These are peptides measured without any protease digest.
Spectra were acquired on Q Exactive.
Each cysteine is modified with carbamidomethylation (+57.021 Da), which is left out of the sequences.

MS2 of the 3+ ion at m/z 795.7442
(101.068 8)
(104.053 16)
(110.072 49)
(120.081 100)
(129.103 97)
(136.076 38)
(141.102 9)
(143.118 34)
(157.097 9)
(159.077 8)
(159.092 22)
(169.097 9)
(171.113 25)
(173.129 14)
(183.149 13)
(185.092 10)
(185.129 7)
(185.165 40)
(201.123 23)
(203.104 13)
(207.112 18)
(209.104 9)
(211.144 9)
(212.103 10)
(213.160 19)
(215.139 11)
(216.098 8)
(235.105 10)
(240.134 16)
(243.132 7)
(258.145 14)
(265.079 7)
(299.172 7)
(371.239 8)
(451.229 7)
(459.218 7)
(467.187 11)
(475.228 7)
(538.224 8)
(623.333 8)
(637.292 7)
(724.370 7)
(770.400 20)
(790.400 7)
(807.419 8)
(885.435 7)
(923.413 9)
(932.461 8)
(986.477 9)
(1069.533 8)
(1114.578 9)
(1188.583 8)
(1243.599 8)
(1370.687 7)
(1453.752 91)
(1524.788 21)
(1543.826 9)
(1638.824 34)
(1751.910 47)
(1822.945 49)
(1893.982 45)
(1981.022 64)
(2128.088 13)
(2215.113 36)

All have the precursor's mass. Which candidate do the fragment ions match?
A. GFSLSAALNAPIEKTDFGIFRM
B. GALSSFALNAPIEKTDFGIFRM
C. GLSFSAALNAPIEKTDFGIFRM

C.

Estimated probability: 99%
Peak assignments: 623.333 (y5), 770.400 (y6), 885.435 (y7), 986.477 (y8), 1114.578 (y9), 1243.599 (y10), 1453.752 (y12), 1524.788 (y13), 1638.824 (y14), 1751.910 (y15), 1822.945 (y16), 1893.982 (y17), 1981.022 (y18), 2128.088 (y19), 2215.113 (y20), 171.113 (b2), 258.145 (b3), 240.134 (b3-H2O), 143.118 (a2), 141.102 (int(AP-CO)), 159.077 (int(SA)), 169.097 (int(AP)), 173.129 (int(LS-CO)), 183.149 (int(PI-CO)), 185.129 (int(AL)), 201.123 (int(LS)), 207.112 (int(SF-CO)), 211.144 (int(PI)), 215.139 (int(IE-CO)), 235.105 (int(SF)), 243.132 (int(IE)), 299.172 (int(ALN)), 104.053 (Imm-M), 120.081 (Imm-F)